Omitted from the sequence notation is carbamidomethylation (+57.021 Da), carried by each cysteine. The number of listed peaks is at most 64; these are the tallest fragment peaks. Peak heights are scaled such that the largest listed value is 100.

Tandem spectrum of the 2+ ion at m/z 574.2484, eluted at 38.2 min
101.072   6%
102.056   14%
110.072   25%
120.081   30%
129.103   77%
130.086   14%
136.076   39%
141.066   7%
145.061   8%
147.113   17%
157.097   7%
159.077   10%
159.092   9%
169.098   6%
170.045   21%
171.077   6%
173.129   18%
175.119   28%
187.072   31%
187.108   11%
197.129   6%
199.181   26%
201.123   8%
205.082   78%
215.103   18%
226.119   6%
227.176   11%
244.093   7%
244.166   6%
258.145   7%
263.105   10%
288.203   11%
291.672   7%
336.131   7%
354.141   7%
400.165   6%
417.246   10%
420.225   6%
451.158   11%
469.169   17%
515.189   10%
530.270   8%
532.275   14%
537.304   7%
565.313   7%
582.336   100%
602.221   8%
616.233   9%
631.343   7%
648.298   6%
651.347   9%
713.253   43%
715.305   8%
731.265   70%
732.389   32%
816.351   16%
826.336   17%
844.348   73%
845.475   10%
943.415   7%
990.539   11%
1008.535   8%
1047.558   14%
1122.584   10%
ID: ESHDFDLVDA (prob. 0.99)
PTMs: none | Matched intensity: 41% | Backbone bonds with an ion: 6 of 9 | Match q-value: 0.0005 | Cleavage: one end was not made by the enzyme
Identified fragments: 205.082 = y2; 844.348 = b7; 731.265 = b6; 713.253 = b6-H2O; 187.072 = y2-H2O; 120.081 = Imm-F; 110.072 = Imm-H; 826.336 = b7-H2O; 469.169 = b4; 816.351 = a7; 102.056 = a1; 451.158 = b4-H2O; 515.189 = int HDFD; 616.233 = b5; 354.141 = b3; 943.415 = b8; 336.131 = b3-H2O; 400.165 = int HDF

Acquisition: For digestion, trypsin was used. Spectra were acquired on Q Exactive HF-X.